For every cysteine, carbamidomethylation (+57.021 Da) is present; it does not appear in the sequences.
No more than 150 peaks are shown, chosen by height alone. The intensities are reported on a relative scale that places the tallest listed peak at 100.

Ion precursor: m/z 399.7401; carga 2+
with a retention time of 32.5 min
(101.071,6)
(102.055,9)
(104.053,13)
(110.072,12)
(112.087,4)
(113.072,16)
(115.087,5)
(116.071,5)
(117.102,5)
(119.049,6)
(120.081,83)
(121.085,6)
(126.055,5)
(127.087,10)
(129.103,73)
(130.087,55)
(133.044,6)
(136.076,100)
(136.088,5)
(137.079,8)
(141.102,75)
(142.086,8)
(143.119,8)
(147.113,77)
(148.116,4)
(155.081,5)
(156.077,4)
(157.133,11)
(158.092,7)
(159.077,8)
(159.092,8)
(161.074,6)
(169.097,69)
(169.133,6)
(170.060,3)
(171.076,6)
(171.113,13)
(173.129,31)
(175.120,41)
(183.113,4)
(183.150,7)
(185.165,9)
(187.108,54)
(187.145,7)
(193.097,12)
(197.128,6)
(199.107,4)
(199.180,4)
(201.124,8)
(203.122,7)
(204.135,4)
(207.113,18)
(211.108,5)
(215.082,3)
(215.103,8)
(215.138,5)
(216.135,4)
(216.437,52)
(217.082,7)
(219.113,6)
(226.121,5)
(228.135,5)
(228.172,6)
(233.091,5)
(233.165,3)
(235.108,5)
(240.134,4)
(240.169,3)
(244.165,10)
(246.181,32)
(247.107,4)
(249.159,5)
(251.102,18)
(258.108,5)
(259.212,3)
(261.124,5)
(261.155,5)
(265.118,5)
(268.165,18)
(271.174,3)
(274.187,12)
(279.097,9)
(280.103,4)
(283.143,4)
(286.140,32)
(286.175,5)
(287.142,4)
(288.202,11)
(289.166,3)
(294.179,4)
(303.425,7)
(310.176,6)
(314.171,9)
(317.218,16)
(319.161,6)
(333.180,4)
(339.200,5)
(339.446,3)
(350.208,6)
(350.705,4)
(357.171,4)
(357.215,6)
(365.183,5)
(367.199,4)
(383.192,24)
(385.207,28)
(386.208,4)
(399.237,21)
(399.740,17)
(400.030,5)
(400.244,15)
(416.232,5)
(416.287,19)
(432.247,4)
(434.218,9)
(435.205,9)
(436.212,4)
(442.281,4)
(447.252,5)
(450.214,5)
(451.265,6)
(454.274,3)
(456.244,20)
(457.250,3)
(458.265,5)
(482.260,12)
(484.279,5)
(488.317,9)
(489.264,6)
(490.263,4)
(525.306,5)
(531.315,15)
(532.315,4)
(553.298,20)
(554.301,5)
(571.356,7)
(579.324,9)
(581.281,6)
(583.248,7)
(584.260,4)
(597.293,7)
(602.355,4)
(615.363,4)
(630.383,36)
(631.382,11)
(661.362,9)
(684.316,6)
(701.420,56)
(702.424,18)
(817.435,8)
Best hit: PAVDVAVK - 0.99
PTMs: none | Bonds covered: 7 of 7 | Taxon: Mus musculus | Order taken from the database: none
Fragment ions:
147.113 → y(1) +K
246.181 → y(2) +V
317.218 → y(3) +A
416.287 → y(4) +V
531.315 → y(5) +D
630.383 → y(6) +V
701.420 → y(7) +A
169.097 → b(2) +PA
268.165 → b(3) +V
383.192 → b(4) +D
482.260 → b(5) +V
553.298 → b(6) +A
129.103 → y(1)-H2O
130.087 → y(1)-NH3
228.172 → y(2)-H2O
365.183 → b(4)-H2O
141.102 → a(2)
240.169 → a(3)
525.306 → a(6)
399.740 → p²⁺
286.140 → internal AVD
314.171 → internal VDV
385.207 → internal AVDV
148.116 → y(1) iso1
287.142 → internal AVD iso1
386.208 → internal AVDV iso1
400.244 → p²⁺ iso1
532.315 → y(5) iso1
554.301 → b(6) iso1
631.382 → y(6) iso1
702.424 → y(7) iso1

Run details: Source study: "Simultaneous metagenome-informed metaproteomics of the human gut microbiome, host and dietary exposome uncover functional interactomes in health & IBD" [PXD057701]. Species listed for the study: Homo sapiens and Mus musculus. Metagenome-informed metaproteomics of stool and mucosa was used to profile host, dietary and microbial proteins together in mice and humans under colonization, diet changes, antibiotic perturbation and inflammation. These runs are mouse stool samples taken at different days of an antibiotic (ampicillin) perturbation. The proteins underwent trypsin digestion. Fragmentation used: HCD.